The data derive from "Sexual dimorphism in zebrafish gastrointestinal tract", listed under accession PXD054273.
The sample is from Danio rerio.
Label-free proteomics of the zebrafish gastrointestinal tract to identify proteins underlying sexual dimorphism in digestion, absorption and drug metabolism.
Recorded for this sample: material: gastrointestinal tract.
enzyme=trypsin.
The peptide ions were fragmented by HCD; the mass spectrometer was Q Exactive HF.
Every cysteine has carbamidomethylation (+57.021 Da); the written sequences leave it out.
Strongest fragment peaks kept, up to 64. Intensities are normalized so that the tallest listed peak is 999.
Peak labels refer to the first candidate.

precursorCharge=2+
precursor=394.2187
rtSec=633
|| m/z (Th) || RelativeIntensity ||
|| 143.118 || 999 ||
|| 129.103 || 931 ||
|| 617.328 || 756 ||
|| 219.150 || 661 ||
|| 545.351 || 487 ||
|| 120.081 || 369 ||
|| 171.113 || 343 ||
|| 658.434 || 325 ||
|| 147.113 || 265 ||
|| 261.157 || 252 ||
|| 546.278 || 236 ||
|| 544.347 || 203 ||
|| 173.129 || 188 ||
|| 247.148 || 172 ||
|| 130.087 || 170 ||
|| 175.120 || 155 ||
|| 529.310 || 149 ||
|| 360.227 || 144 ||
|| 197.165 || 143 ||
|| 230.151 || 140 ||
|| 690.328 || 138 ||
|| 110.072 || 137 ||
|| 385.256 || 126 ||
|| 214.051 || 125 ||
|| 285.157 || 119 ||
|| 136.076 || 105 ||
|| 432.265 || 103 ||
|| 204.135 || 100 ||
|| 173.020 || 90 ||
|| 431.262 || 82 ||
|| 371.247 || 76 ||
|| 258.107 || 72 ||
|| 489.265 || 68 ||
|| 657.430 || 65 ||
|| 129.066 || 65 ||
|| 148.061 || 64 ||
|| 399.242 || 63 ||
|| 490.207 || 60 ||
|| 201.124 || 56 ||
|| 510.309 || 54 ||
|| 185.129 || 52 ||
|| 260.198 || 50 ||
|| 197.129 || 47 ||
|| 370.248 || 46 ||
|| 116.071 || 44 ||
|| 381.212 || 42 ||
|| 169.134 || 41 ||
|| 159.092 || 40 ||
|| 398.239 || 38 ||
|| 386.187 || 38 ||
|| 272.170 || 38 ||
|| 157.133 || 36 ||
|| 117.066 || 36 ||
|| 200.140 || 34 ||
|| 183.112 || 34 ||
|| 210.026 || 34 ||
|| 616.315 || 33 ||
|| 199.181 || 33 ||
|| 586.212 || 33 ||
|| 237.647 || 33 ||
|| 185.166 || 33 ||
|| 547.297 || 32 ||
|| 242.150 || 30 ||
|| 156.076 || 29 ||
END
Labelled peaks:
ion	m/z
y1+ +K	147.113
y2+ +G	204.135
y3+ +G	261.157
y4+ +V	360.227
y5+ +E	489.265
y7+ +AG	617.328
b2+ +GL	171.113
b3+ +A	242.150
y1-H2O+	129.103
y1-NH3+	130.087
a2+	143.118
internal AGE	258.107
Leading candidate: GLAGEVGGK
P(correct): 99%
Competing matches: none in contention
Calculated monoisotopic mass: 786.4236 Da
Precursor mass error: -0.9 ppm
Share of listed intensity explained: 42%
Cleavages seen: 7 of 8
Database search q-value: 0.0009
Organism: Danio rerio
Stretches of unproven order: G1-L2